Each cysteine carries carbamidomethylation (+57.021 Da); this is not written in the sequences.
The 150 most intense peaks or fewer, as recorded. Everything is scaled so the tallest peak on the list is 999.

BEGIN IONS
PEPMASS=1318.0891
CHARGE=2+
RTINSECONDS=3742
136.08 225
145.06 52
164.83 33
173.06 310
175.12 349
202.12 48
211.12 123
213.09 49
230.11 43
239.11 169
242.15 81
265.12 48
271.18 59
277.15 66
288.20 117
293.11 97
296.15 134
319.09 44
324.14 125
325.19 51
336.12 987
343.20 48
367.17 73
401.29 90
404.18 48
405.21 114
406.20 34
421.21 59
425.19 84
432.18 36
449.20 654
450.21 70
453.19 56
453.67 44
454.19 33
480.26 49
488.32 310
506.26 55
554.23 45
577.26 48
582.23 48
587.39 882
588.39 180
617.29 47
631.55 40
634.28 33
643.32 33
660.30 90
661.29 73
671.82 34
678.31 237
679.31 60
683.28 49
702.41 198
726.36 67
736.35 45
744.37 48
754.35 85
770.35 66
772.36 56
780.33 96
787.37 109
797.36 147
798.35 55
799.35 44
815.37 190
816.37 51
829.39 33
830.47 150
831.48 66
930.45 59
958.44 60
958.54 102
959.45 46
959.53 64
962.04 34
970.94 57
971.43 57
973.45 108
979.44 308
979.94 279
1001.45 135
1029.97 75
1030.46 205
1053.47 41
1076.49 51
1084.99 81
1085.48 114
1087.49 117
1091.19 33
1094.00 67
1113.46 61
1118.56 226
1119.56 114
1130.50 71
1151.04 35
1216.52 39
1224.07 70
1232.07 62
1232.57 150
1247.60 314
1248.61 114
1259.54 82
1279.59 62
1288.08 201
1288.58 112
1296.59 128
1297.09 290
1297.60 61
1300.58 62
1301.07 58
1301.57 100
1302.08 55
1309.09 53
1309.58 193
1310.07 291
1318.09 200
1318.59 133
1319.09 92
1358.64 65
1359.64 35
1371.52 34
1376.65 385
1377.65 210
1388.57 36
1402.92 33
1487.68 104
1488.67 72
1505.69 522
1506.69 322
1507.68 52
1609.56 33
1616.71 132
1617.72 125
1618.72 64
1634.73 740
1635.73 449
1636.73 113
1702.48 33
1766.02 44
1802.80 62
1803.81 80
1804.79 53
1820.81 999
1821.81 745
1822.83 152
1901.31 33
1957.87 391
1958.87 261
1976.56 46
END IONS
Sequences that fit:
#1 [Carbamyl]-EYLQTHWEEEECQQDVSLLR, 0.99
PTMs: carbamylation on the N-terminus; Theoretical neutral mass: 2634.1656 Da; Backbone bonds with an ion: 19 of 19; Taxon: Homo sapiens; Order not fixed by the main ion series: none
Peak assignments: 1820.81 (y14), 336.12 (b2), 587.39 (y5), 1821.81 (y14 13C), 1634.73 (y13), 449.20 (b3), 1505.69 (y12), 1635.73 (y13 13C), 1957.87 (y15), 1376.65 (y11), 175.12 (y1), 1506.69 (y12 13C), 1247.60 (y10), 173.06 (b1), 488.32 (y4), 979.44 (y15 2+), 1310.07 (parent-NH3 2+ 13C), 979.94 (y15 2+ 13C), 1958.87 (y15 13C), 678.31 (b5), 1118.56 (y9), 136.08 (immonium Y), 1377.65 (y11 13C), 1318.09 (parent 2+), 702.41 (y6), 1309.58 (parent-NH3 2+), 815.37 (b6), 588.39 (y5 13C), 239.11 (internal-TH), 1822.83 (y14 13C2), 1232.57 (y19 2+ 13C), 830.47 (y7), 797.36 (b6-H2O), 1001.45 (b7), 296.15 (internal-HW-CO), 1318.59 (parent 2+ 13C), 1616.71 (y13-H2O), 1617.72 (y13-H2O 13C), 324.14 (internal-HW), 211.12 (internal-TH-CO), 288.20 (y2), 1119.56 (y9 13C), 1248.61 (y10 13C), 1085.48 (y17-NH3 2+), 405.21 (internal-YLQ), 1636.73 (y13 13C2), 787.37 (a6), 973.45 (a7), 1487.68 (y12-H2O), 958.54 (y8), 1319.09 (parent 2+ 13C2), 401.29 (y3), 660.30 (b5-H2O), 425.19 (internal-THW), 1259.54 (b9), 242.15 (internal-LQ), 1084.99 (y17-H2O 2+), 1803.81 (y14-H2O 13C), 1029.97 (y16 2+), 367.17 (internal-QTH), 1130.50 (b8), 450.21 (b3 13C), 1094.00 (y17 2+), 277.15 (internal-YL), 831.48 (y7 13C), 1358.64 (y11-H2O), 959.53 (y8 13C), 1618.72 (y13-H2O 13C2), 1232.07 (y19 2+), 1802.80 (y14-H2O), 1113.46 (b8-NH3), 679.31 (b5 13C), 271.18 (y2-NH3), 421.21 (a3), 453.19 (internal-HWE), 798.35 (b6-NH3), 506.26 (internal-YLQT), 1309.09 (parent-H2O 2+), 145.06 (a1), 325.19 (internal-LQT-H2O), 816.37 (b6 13C), 480.26 (internal-LQTH), 343.20 (internal-LQT), 582.23 (internal-HWEE), 202.12 (internal-QT-CO), 577.26 (b4), 554.23 (internal-THWE), 799.35 (b6-NH3 13C), 230.11 (internal-QT), 1388.57 (b10), 1359.64 (y11-H2O 13C), 454.19 (internal-HWE 13C)

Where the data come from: The sample analysed here came from Homo sapiens. Sample conditions: clinical group: histologically normal; time: adult; material: CD4+ T cells; extract: basic reversed-phase peptide fractionation; method: basic reversed-phase fractionation, LTQ Orbitrap Elite; fraction: 17. Enzyme used for proteolysis: trypsin. Fragmentation mode: HCD.